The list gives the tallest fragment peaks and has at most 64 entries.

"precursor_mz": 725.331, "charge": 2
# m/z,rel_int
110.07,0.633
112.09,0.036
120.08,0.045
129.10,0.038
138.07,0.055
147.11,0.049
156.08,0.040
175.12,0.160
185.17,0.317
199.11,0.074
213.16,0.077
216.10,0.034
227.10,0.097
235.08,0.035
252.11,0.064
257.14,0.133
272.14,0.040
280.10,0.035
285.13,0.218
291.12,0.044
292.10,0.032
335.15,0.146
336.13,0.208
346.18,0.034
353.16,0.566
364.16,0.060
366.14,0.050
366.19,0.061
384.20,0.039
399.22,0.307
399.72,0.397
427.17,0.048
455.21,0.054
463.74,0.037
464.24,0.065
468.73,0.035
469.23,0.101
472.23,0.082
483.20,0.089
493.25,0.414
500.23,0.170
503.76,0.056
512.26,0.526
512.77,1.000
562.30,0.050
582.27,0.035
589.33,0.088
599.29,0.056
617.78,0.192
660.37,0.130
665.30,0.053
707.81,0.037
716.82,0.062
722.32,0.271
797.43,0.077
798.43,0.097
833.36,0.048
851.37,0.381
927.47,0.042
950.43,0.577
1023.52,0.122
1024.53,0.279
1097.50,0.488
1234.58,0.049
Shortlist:
  TNHFVEGGDFGNR 99%
Modified residues: none
Molecular formula: C62H88N20O21
Monoisotopic mass: 1448.6433 Da
Explained intensity: 53%
Bonds covered: 9 of 12
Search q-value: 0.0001
Protein match: Large ribosomal subunit protein uL30 (rpl-7, O01802)
Protein positions: 220-232
Taxon: Caenorhabditis elegans
Measured neutral mass: 1448.647 Da
Labelled peaks:
y1 175.12
y3 346.18
y4 493.25
y6 665.30
y7 722.32
y8 851.37
y9 950.43
y10 1097.50
y11++ 617.78
b2 216.10
b3 353.16
b4 500.23
b5 599.29
y2-NH3 272.14
y8-H2O 833.36
b3-H2O 335.15
b3-NH3 336.13
b4-NH3 483.20
b5-NH3 582.27
a4 472.23
parent-NH3++ 716.82
internal NH 252.11
internal HF-CO 257.14
internal HF 285.13
internal HFV 384.20
H immonium 110.07
R-NH3 immonium 112.09
F immonium 120.08

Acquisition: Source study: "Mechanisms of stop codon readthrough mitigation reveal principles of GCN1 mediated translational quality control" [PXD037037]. Species in the dataset: Caenorhabditis elegans and Homo sapiens. The proteins underwent trypsin digestion. Measured on Q Exactive HF (HCD).